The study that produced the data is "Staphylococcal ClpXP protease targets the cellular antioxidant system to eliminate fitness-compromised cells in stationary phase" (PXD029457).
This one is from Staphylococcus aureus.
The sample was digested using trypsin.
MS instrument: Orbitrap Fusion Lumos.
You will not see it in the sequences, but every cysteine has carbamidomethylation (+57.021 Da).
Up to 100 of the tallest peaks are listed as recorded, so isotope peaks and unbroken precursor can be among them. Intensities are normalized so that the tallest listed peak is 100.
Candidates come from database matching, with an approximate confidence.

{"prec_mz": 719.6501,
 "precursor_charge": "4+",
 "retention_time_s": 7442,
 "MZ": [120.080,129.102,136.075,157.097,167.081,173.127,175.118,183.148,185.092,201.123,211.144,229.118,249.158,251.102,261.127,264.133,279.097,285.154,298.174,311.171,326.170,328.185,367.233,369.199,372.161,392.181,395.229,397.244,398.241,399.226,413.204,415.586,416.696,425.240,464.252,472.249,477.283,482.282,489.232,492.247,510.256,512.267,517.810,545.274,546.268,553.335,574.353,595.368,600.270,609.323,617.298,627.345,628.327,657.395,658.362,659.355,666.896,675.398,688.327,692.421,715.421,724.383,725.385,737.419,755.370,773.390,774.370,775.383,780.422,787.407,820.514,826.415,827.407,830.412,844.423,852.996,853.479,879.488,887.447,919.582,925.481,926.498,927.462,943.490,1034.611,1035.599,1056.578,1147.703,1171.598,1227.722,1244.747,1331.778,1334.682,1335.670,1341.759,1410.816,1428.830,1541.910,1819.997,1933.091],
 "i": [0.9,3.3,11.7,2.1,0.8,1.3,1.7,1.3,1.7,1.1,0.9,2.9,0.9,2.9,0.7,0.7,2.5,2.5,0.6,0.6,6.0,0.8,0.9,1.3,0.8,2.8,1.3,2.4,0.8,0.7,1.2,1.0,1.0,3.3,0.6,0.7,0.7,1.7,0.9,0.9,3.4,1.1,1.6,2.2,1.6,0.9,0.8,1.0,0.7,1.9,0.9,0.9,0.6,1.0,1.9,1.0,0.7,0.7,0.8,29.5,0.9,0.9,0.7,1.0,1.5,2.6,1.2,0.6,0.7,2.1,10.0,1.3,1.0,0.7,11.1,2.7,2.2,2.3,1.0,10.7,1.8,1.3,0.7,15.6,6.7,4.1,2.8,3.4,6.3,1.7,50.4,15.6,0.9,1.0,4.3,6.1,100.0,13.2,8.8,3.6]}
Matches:
- GVQLM(ox)LDAVIDYLPSPLDVKPIIGHR (confident)
PTMs: oxidation on M5
Elemental formula: C131H215N33O37S
Share of listed intensity explained: 90%
Protein's organism: Staphylococcus aureus
Precursor neutral mass: 2874.571 Da
Peak labels: 175.12 y1 | 369.20 y3 | 482.28 y4 | 595.37 y5 | 692.42 y6 | 820.51 y7 | 919.58 y8 | 1034.61 y9 | 517.81 y9++ | 1147.70 y10 | 574.35 y10++ | 1244.75 y11 | 415.59 y11+++ | 1331.78 y12 | 1428.83 y13 | 1541.91 y14 | 853.00 y15++ | 1820.00 y16 | 1933.09 y17 | 157.10 b2 | 285.15 b3 | 398.24 b4 | 545.27 b5 | 658.36 b6 | 773.39 b7 | 844.42 b8 | 943.49 b9 | 1056.58 b10 | 1171.60 b11 | 675.40 y6-NH3 | 1227.72 y11-NH3 | 657.40 y12-H2O++ | 1410.82 y13-H2O | 755.37 b7-H2O | 780.42 b8-CH4SO | 826.42 b8-H2O | 827.41 b8-NH3 | 879.49 b9-CH4SO | 925.48 b9-H2O | 129.10 a2 | 167.08 int PS-H2O | 183.15 int LP-CO | 185.09 int PS | 201.12 int LD-CO | 211.14 int LP | 229.12 int LD | 251.10 int DY-CO | 261.13 int LM(ox) | 279.10 int DY | 298.17 int LPS | 326.17 int PLD | 328.19 int VID | 392.18 int IDY | 395.23 int LPSP | 399.23 int LDAV | 413.20 int SPLD | 425.24 int PLDV | 489.23 int DYLP | 510.26 int PSPLD | 553.34 int PLDVK | 609.32 int PSPLDV | 136.08 Imm-Y